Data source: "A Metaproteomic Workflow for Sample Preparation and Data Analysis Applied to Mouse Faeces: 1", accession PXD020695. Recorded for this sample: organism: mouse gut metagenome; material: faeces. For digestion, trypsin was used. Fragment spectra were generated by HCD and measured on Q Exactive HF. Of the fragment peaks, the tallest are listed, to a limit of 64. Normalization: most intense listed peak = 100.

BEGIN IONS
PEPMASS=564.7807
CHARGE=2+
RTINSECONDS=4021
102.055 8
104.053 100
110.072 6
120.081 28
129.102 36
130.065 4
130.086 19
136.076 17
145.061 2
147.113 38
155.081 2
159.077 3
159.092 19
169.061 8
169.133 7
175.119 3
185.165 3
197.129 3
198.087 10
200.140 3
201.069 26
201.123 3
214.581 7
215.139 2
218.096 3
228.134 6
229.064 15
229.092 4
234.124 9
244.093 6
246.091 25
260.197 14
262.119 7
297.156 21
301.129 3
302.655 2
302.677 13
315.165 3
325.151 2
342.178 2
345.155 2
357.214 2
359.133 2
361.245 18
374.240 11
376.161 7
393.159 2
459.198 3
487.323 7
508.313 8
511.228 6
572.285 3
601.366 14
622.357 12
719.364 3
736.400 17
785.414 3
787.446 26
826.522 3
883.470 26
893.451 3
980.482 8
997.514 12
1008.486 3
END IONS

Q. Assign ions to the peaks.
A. y1 +K at 147.11 | y2 +I at 260.20 | y3 +T at 361.25 | y4 +F at 508.31 | y5 +N at 622.36 | y6 +N at 736.40 | y7 +F at 883.47 | y8 +N at 997.51 | b2 +MN at 246.09 | b3 +F at 393.16 | y1-H2O at 129.10 | y1-NH3 at 130.09 | y5-H2O²⁺ at 302.68 | y8-NH3 at 980.48 | b2-NH3 at 229.06 | a2 at 218.10 | internal-TI-H2O at 197.13 | internal-TI at 215.14 | internal-NN at 229.09 | internal-NF-CO at 234.12 | internal-NF at 262.12 | internal-NFN at 376.16 | imm. M at 104.05 | imm. F at 120.08

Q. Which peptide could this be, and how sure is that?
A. MNFNNFTIK, very high, 99%

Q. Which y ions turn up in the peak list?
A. y1, y2, y3, y4, y5, y6, y7 and y8.

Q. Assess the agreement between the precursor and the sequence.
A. Against the calculated m/z of 564.7790, the error is +3.1 ppm.

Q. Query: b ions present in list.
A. b2 and b3.